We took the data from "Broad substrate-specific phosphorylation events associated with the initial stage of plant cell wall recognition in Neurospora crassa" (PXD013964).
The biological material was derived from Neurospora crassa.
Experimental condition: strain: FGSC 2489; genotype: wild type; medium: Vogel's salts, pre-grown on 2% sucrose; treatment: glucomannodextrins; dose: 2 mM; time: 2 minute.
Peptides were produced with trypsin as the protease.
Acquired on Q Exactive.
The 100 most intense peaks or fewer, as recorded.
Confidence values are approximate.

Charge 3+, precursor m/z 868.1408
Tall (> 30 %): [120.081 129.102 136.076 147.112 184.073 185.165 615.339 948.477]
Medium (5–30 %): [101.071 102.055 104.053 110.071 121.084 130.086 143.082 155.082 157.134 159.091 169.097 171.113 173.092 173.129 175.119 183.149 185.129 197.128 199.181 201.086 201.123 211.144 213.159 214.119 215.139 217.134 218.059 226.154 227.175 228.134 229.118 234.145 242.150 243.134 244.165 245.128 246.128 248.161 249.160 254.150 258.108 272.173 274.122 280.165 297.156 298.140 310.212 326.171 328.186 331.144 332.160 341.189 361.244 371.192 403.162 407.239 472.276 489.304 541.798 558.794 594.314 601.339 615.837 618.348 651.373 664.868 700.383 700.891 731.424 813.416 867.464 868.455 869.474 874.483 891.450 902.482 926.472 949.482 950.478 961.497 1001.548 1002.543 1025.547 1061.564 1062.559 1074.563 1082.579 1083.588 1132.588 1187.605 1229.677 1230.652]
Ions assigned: none made
First choice: unknown
Precursor neutral mass: 2601.401 Da